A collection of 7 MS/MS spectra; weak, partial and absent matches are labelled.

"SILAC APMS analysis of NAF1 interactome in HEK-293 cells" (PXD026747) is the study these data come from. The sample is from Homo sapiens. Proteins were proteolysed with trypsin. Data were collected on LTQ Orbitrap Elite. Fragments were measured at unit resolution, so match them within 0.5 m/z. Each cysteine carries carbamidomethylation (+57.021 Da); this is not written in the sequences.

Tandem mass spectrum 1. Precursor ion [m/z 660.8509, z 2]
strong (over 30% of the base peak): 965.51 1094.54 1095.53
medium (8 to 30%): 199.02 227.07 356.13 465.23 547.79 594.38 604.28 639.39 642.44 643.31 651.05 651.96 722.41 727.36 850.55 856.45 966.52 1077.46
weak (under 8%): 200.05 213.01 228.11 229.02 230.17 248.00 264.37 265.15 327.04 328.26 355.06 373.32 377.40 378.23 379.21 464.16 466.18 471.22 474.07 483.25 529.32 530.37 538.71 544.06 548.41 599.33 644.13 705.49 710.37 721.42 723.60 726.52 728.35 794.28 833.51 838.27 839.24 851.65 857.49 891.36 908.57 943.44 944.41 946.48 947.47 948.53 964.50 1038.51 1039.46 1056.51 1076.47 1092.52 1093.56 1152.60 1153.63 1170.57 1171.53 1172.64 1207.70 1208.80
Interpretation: IIEDQQESLNK[+4.0251], firm
Formula: C55H89[2H]4N15O22; Calculated monoisotopic mass: 1319.6871 Da; Precursor error: +0.1 ppm
Ion assignments: y9 (1094.54) | y9 13C (1095.53) | y8 (965.51) | parent-H2O++ (651.96) | y4 (465.23) | y10++ (604.28) | y6 (722.41) | y9++ (547.79) | b7 (856.45) | y5 (594.38) | b2 (227.07) | y7 (850.55) | y8 13C (966.52) | y9-NH3 (1077.46) | b3 (356.13) | b6 (727.36) | b10 (1170.57) | y2 (265.15) | b9 (1056.51) | b10 13C (1171.53) | y9-H2O (1076.47) | b5 (599.33) | b4 (471.22) | b9-H2O (1038.51) | b8 (943.44) | y3 (378.23) | y4 13C (466.18) | y6 13C (723.60) | b6 13C (728.35) | y8-NH3 (948.53) | y7-NH3 (833.51) | y10 (1207.70) | y8++ (483.25) | b8 13C (944.41) | b7 13C (857.49) | b10-H2O (1152.60) | b6-NH3 (710.37) | y7 13C (851.65) | y3 13C (379.21) | y10 13C (1208.80)

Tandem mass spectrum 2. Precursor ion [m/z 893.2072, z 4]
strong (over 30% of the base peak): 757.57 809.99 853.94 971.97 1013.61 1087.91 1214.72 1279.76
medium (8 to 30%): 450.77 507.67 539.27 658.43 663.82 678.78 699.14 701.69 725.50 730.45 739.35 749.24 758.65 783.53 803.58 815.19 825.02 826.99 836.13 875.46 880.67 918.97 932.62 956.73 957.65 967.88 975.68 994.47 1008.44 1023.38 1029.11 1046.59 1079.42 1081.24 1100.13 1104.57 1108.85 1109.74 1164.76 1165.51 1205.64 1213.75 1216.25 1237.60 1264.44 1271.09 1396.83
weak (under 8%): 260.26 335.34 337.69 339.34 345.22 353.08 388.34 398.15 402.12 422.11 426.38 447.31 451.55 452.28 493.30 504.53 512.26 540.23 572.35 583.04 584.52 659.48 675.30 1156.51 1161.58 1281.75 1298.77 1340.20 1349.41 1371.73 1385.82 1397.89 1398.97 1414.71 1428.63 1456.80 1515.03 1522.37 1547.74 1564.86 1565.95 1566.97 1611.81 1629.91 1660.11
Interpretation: R[+6.0201]PHDYQPLPGMSENPSVYVPGVVSTVVPDSAHK[+4.0251], firm
Formula: C152[13C]6H239[2H]4N43O49S; Calculated monoisotopic mass: 3568.8018 Da; Precursor error: -0.6 ppm
Ion assignments: b19++ (1087.91) | y19++ or b27+++ (971.97) | b8 (1013.61) | b22+++ (809.99) | y7 (757.57) | b6 (803.58) | y6 (658.43) | b14++ or y24-H2O+++ (815.19) | b8++ (507.67) | y31+++ (1104.57) | y14++ (699.14) | y7 13C (758.65) | b17++ (956.73) | y14 (1396.83) | b21++ (1164.76) | b7++ (450.77) | b19+++ (725.50) | y6 13C (659.48) | b5 (675.30) | y14 13C (1397.89) | b11 (1298.77) | b10++ (584.52) | b4 (512.26) | y11++ (572.35) | b12 (1385.82) | b2 (260.26)

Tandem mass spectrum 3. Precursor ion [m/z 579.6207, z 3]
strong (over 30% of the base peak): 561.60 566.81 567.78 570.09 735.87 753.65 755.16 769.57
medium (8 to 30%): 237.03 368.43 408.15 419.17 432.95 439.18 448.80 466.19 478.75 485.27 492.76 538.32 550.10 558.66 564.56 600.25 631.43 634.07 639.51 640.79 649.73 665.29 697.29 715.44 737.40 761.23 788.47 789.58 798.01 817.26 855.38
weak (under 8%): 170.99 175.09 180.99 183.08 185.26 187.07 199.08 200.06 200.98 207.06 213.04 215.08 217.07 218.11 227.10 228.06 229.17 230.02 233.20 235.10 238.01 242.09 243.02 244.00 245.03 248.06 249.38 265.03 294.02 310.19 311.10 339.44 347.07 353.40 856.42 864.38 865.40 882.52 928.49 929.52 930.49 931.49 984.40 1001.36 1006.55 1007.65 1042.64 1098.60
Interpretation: ER[+6.0201]DFTSLENTVEER[+6.0201], firm
Formula: C59[13C]12H113N21O29; Calculated monoisotopic mass: 1735.8416 Da; Precursor error: -0.7 ppm
Ion assignments: y6 (753.65) | b10++ (600.25) | y4 (538.32) | y3 (439.18) | b9++ (550.10) | b11++ (649.73) | b8++ (492.76) | y5 (639.51) | b7 (855.38) | y7-H2O++ (432.95) | b8 (984.40) | y7 (882.52) | y2 (310.19) | b7 13C (856.42) | b9 (1098.60)

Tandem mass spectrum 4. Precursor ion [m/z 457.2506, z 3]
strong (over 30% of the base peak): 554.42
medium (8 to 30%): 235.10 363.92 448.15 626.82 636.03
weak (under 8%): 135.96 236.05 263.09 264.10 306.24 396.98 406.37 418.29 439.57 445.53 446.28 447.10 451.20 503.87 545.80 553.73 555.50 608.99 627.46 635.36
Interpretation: VYTDVNTHR[+6.0201]PR[+6.0201], firm
Formula: C46[13C]12H92N20O18; Calculated monoisotopic mass: 1368.7301 Da; Precursor error: -0.1 ppm
Ion assignments: y9++ (554.42) | y10-H2O++ (626.82) | y10++ (636.03) | y9-H2O+++ or b3 (363.92) | a2 (235.10) | y8++ (503.87) | b2 (263.09) | y7++ (446.28) | immonium Y (135.96)

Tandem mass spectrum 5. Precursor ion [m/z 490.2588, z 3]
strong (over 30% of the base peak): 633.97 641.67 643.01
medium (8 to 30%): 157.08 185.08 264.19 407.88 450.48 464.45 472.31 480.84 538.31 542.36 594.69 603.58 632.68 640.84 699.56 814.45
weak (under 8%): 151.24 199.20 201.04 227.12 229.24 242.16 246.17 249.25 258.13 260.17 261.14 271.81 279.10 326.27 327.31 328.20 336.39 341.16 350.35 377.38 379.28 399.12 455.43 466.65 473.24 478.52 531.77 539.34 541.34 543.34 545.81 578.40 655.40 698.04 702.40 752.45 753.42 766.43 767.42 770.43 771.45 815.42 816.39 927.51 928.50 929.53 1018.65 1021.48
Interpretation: ALEHFTDLYDIK[+4.0251], firm
Formula: C68H97[2H]4N15O21; Calculated monoisotopic mass: 1467.7548 Da; Precursor error: -0.1 ppm
Ion assignments: y10++ (643.01) | y10-H2O++ (633.97) | y4 (542.36) | b10++ (603.58) | y11++ (699.56) | b8++ (464.45) | b7++ (407.88) | y2 (264.19) | b7 (814.45) | a2 (157.08) | b2 (185.08) | y6 (770.43) | b8 (927.51) | b6++ (350.35) | y5 (655.40) | b7 13C (815.42) | y3 (379.28) | y4 13C (543.34) | y5++ (328.20) | y9++ (578.40) | b9++ (545.81) | b8 13C (928.50) | y6-NH3 (753.42) | y4++ (271.81) | y6-H2O (752.45) | y8 (1018.65) | y6 13C (771.45)

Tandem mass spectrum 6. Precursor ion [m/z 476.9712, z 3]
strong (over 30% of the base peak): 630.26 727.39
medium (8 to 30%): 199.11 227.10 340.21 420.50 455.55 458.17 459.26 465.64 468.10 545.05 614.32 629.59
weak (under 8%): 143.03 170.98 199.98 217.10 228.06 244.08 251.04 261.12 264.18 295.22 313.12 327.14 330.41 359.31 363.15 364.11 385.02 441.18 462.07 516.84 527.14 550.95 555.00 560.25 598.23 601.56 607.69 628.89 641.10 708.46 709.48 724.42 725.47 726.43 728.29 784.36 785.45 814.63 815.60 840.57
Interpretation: GIGIHHGGLLPILK[+4.0251], speculative
Ion assignments: y12++ (630.26) | y12+++ (420.50) | y10++ (545.05) | y13+++ (458.17) | a2 (143.03) | y11++ (601.56) | b2 (170.98)

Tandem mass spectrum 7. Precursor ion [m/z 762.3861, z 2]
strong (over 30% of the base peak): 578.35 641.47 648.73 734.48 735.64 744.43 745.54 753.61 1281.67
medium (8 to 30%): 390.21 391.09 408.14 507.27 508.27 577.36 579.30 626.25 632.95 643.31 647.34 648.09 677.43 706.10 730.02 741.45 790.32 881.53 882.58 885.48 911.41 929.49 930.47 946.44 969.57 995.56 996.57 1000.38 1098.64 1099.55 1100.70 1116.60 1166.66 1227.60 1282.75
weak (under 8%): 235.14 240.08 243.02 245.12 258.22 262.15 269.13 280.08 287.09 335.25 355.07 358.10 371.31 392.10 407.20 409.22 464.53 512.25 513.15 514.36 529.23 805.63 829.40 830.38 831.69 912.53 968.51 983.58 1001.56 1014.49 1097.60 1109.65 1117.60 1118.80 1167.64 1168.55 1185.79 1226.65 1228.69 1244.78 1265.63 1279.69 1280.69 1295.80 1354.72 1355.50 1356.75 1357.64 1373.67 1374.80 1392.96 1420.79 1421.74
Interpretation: IEDGNNFGVAVQEK[+4.0251], firm
Formula: C65H98[2H]4N18O24; Calculated monoisotopic mass: 1522.7565 Da; Precursor error: +0.7 ppm
Ion assignments: y5 (578.35) | y7 (734.48) | parent-H2O++ (753.61) | y7 13C (735.64) | y12 (1281.67) | y12++ (641.47) | b9-NH3 (929.49) | y8 (881.53) | y3 (408.14) | y4 (507.27) | y12 13C (1282.75) | y13++ (706.10) | y5 13C (579.30) | b11-NH3 (1099.55) | y9 (995.56) | b11 (1116.60) | y6 (677.43) | y3-H2O (390.21) | y8 13C (882.58) | b6 (643.31) | b6-NH3 (626.25) | b9-NH3 13C (930.47) | b9 (946.44) | y9 13C (996.57) | b10-NH3 (1000.38) | y11 (1166.66) | b11-NH3 13C (1100.70) | y4 13C (508.27) | b7 (790.32) | b12-NH3 (1227.60) | b2 (243.02) | y11 13C (1167.64) | b10-NH3 13C (1001.56) | b3 (358.10) | b11 13C (1117.60) | y10 (1109.65) | b13 (1373.67) | y2 (280.08) | b5-NH3 (512.25) | y3 13C (409.22) | b5 (529.23) | b8-NH3 (830.38) | y2-H2O (262.15) | b12-NH3 13C (1228.69) | b8-H2O (829.40) | b12-H2O (1226.65) | b13 13C (1374.80)